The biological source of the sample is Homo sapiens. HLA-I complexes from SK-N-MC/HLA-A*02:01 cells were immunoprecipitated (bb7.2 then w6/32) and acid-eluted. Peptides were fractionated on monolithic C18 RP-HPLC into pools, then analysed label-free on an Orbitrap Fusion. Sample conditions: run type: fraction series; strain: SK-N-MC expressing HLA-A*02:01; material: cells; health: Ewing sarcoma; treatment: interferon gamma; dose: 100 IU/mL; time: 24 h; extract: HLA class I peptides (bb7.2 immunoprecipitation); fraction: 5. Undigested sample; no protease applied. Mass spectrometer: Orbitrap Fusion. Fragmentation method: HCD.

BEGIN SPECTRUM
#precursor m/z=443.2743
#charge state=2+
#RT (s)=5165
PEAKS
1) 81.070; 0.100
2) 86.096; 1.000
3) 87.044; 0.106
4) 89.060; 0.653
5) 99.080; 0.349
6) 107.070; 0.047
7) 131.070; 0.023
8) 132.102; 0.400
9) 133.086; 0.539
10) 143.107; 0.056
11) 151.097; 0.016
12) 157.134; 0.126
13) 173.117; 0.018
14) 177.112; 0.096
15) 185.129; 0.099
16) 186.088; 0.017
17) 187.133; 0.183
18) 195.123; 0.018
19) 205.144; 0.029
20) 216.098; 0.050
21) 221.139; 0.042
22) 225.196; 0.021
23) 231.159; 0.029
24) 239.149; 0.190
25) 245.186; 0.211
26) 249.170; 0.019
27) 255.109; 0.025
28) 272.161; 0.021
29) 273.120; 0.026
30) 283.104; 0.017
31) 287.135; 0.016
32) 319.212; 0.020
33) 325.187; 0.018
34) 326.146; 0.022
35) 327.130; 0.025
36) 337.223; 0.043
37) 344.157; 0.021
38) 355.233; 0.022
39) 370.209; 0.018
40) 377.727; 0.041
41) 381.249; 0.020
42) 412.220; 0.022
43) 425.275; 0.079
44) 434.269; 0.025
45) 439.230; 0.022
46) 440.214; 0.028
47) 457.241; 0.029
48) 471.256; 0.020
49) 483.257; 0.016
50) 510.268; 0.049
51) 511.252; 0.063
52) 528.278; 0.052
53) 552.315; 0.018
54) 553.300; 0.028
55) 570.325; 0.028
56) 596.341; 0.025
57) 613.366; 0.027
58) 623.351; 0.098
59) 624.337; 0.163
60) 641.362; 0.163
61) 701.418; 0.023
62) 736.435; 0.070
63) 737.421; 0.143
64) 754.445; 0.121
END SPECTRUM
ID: ALTGNALLI
ID confidence: leaning, 80%
Competing matches: SQQLALLL [doubtful, 5%]; ALANTGILL [doubtful, 5%]
The fragments do not clearly separate these candidates.
Ion assignments (first sequence):
86.096  immonium L/I
132.102  y1
157.134  a2
185.129  b2
186.088  internal NA
245.186  y2
255.109  internal TGN-H2O
272.161  internal LTG
273.120  internal TGN
325.187  b4-H2O
344.157  internal TGNA
434.269  p-H2O 2+
439.230  b5-H2O
440.214  b5-NH3
457.241  b5
510.268  b6-H2O
511.252  b6-NH3
528.278  b6
613.366  a7
623.351  b7-H2O
624.337  b7-NH3
641.362  b7
701.418  y7
736.435  b8-H2O
737.421  b8-NH3
754.445  b8